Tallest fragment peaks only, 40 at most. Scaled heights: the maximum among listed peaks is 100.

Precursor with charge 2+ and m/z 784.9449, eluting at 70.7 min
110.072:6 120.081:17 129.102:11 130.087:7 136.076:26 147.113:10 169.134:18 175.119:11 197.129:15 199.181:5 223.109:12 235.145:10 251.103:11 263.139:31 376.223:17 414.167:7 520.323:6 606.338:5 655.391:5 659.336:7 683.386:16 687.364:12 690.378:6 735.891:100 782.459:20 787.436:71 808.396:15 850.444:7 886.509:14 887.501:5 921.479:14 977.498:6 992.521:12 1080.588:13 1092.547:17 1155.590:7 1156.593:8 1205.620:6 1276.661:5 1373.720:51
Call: VYLIGHVPPGLFEK
Confidence in the match: secure, 99%
PTMs: none | Theoretical neutral mass: 1567.8762 Da | Explained intensity: 49% | Bonds covered: 7 of 13 | From protein: Acid sphingomyelinase-like phosphodiesterase (smpdl3b, A0A8M1P530) | Measured neutral mass: 1567.875 Da
Annotation: 147.113 y1 +K | 690.378 y6 | 787.436 y7 +P | 886.509 y8 +V | 1080.588 y10 +GH | 263.139 b2 +VY | 376.223 b3 +L | 683.386 b6 +IGH | 782.459 b7 +V | 129.102 y1-H2O | 130.087 y1-NH3 | 235.145 a2 | 655.391 a6 | 169.134 internal-VP-CO | 197.129 internal-VP | 110.072 immonium H | 120.081 immonium F | 136.076 immonium Y

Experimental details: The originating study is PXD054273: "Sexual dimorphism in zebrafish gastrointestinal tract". Species sampled: Danio rerio. GI tract homogenized in 1% SDS with sonication; proteins run ~2 cm into 12% SDS-PAGE, in-gel reduction, alkylation and trypsin digestion; peptides extracted with formic acid/acetonitrile; label-free LC-MS/MS on Q Exactive HF. Sample conditions: material: gastrointestinal tract. The protease here was trypsin. Which instrument and fragmentation? Q Exactive HF and HCD.